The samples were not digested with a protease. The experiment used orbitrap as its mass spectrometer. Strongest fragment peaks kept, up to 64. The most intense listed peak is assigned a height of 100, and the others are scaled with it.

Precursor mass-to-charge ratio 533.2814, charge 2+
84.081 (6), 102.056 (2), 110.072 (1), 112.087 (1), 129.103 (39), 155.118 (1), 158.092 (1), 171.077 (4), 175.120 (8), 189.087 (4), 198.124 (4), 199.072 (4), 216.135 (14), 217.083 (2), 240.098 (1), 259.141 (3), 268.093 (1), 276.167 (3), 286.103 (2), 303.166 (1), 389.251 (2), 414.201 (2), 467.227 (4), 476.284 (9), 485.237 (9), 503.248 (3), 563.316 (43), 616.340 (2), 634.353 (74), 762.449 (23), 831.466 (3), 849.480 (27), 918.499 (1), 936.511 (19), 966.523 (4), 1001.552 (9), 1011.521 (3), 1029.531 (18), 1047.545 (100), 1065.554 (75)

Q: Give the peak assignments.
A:
| m/z | ion |
|---|---|
| 175.120 | y1 |
| 276.167 | y2 |
| 389.251 | y3 |
| 476.284 | y4 |
| 563.316 | y5 |
| 634.353 | y6 |
| 762.449 | y7 |
| 849.480 | y8 |
| 936.511 | y9 |
| 217.083 | b2 |
| 503.248 | b5 |
| 158.092 | y1-NH3 |
| 259.141 | y2-NH3 |
| 616.340 | y6-H2O |
| 831.466 | y8-H2O |
| 918.499 | y9-H2O |
| 199.072 | b2-H2O |
| 286.103 | b3-H2O |
| 414.201 | b4-H2O |
| 485.237 | b5-H2O |
| 102.056 | a1 |
| 189.087 | a2 |
| 1065.554 | p |
| 198.124 | int SK-H2O |
| 216.135 | int SK |
| 303.166 | int SSK |
| 84.081 | imm K-NH3 |
| 112.087 | imm R-NH3 |

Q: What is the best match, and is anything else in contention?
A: ESSKASSITR (confident)

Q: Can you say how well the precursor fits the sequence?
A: Using the theoretical m/z of 533.2804, one obtains an error of +1.9 ppm.

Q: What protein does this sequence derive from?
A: CAP-Gly domain-containing linker protein 1 (CLIP1, P30622), residues 814 to 823.

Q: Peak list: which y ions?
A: y1, y2, y3, y4, y5, y6, y7, y8 and y9.